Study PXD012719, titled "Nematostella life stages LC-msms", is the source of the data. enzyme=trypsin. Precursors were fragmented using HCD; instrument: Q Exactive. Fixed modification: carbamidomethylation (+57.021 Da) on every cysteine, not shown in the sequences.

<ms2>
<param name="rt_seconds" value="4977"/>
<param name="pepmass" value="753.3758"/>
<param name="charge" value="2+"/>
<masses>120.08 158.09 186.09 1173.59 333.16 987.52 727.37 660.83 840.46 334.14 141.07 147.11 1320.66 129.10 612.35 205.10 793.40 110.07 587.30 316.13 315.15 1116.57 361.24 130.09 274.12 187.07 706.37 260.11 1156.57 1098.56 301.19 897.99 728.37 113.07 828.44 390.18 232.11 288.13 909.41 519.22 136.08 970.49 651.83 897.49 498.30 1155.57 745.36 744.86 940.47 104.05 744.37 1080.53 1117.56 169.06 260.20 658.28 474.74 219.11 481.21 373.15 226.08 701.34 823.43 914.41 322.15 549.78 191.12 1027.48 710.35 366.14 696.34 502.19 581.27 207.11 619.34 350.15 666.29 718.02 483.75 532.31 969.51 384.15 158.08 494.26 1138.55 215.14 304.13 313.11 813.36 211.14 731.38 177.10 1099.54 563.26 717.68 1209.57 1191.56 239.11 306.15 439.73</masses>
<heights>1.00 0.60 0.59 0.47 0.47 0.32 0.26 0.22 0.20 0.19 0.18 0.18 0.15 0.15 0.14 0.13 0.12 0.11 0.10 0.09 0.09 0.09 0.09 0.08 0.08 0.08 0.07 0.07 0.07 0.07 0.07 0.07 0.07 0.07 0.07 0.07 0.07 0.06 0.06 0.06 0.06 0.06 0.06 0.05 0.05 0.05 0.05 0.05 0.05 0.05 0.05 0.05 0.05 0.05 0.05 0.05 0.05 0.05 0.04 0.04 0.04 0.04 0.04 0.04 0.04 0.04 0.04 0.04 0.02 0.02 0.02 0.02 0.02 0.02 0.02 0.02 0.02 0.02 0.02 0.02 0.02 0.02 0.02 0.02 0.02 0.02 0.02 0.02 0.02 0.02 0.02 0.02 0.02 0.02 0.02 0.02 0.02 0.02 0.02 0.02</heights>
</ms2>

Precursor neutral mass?
1504.737 Da, which is the difference m/z − 1.00728 multiplied by 2.

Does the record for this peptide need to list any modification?
No reportable modification.

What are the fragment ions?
{"147.11": "y1", "260.20": "y2", "361.24": "y3", "498.30": "y4", "612.35": "y5", "727.37": "y6", "840.46": "y7", "987.52": "y8", "494.26": "y8++", "1116.57": "y9", "1173.59": "y10", "587.30": "y10++", "1320.66": "y11", "660.83": "y11++", "696.34": "y12++", "186.09": "b2", "333.16": "b3", "390.18": "b4", "519.22": "b5", "666.29": "b6", "129.10": "y1-H2O", "130.09": "y1-NH3", "710.35": "y6-NH3", "823.43": "y7-NH3", "969.51": "y8-H2O", "970.49": "y8-NH3", "1098.56": "y9-H2O", "1099.54": "y9-NH3", "549.78": "y9-H2O++", "1155.57": "y10-H2O", "1156.57": "y10-NH3", "651.83": "y11-H2O++", "169.06": "b2-NH3", "315.15": "b3-H2O", "316.13": "b3-NH3", "373.15": "b4-NH3", "502.19": "b5-NH3", "158.09": "a2", "744.37": "p-H2O++", "744.86": "p-NH3++", "177.10": "int. FG-CO", "187.07": "int. GE", "191.12": "int. AF-CO", "205.10": "int. FG", "215.14": "int. TI", "219.11": "int. AF", "239.11": "int. HT", "334.14": "int. FGE", "481.21": "int. FGEF", "110.07": "imm H", "120.08": "imm F", "745.36": "p-NH3++ 13C"}

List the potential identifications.
NAFGEFIDNHTIK 0.99